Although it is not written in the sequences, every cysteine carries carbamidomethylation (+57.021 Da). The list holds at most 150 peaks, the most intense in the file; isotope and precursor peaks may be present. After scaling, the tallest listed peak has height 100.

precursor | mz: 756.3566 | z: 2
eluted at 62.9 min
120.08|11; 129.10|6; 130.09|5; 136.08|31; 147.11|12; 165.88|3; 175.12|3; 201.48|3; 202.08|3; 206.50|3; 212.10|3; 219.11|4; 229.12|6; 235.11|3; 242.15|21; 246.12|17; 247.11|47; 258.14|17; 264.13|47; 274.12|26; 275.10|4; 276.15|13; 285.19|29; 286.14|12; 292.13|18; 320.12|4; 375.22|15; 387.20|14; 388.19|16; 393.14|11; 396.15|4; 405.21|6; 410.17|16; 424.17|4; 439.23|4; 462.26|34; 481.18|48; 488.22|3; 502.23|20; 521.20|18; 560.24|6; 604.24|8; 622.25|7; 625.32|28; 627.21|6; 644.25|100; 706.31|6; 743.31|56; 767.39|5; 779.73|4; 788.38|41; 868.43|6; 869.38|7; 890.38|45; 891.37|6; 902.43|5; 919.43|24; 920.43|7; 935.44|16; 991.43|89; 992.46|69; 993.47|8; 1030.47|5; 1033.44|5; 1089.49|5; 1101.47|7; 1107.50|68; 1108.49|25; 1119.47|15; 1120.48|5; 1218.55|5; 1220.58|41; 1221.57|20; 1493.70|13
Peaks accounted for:
m/z 147.11: y1
m/z 276.15: y2
m/z 375.22: y3
m/z 462.26: y4
m/z 625.32: y5
m/z 788.38: y6
m/z 935.44: y7
m/z 992.46: y8
m/z 1107.50: y9
m/z 1220.58: y10
m/z 292.13: b2
m/z 405.21: b3
m/z 129.10: y1-H2O
m/z 130.09: y1-NH3
m/z 258.14: y2-H2O
m/z 488.22: y8-NH3 2+
m/z 1089.49: y9-H2O
m/z 274.12: b2-H2O
m/z 275.10: b2-NH3
m/z 387.20: b3-H2O
m/z 388.19: b3-NH3
m/z 502.23: b4-H2O
m/z 560.24: b5-NH3
m/z 706.31: b6-H2O
m/z 869.38: b7-H2O
m/z 1033.44: b8-NH3
m/z 1119.47: b9-H2O
m/z 1218.55: b10-H2O
m/z 264.13: a2
m/z 229.12: int LD
m/z 286.14: int LDG
m/z 320.12: int DGF
m/z 120.08: imm. F
m/z 136.08: imm. Y
m/z 993.47: y8 isotope
m/z 1221.57: y10 isotope
Sequences that fit:
  QYLDGFYYSVEK (prob. 99%)
Chemical formula: C72H98N14O22
Calculated mass: 1510.6980 Da
Error: +0.4 ppm
Bonds covered: 10 of 11
Residues whose order the peaks leave open: Q1-Y2

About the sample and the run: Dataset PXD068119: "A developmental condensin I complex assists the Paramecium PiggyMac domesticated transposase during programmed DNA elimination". Sample origin: Paramecium tetraurelia. The enzyme used for digestion was trypsin. Recorded on timsTOF Pro 2.